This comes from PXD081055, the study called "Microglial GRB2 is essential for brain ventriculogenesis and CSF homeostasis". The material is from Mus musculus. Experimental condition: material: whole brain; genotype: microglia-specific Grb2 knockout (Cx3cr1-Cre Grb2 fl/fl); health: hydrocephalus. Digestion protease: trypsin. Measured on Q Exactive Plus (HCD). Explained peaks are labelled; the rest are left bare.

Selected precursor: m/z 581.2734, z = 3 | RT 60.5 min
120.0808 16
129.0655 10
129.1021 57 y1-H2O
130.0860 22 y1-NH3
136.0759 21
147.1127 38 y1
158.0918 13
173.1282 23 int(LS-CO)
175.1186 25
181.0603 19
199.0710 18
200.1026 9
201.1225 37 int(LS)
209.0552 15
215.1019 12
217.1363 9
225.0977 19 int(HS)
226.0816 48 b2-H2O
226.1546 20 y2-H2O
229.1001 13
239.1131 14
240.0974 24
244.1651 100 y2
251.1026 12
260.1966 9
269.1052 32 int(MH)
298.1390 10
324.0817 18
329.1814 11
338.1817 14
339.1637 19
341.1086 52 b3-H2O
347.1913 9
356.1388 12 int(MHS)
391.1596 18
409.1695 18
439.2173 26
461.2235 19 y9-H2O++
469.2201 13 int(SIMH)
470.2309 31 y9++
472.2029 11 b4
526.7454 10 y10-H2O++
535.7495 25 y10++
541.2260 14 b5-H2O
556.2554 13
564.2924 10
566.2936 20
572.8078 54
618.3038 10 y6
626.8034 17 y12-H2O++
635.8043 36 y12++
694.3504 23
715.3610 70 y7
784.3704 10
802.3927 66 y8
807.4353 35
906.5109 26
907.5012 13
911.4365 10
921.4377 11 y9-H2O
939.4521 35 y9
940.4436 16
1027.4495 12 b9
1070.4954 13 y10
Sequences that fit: {"ENDLSIMHSPSASEPK": 0.99}
Mods: none
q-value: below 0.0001
Order not fixed by the main ion series: E1-L4, S5-I6, S11-E14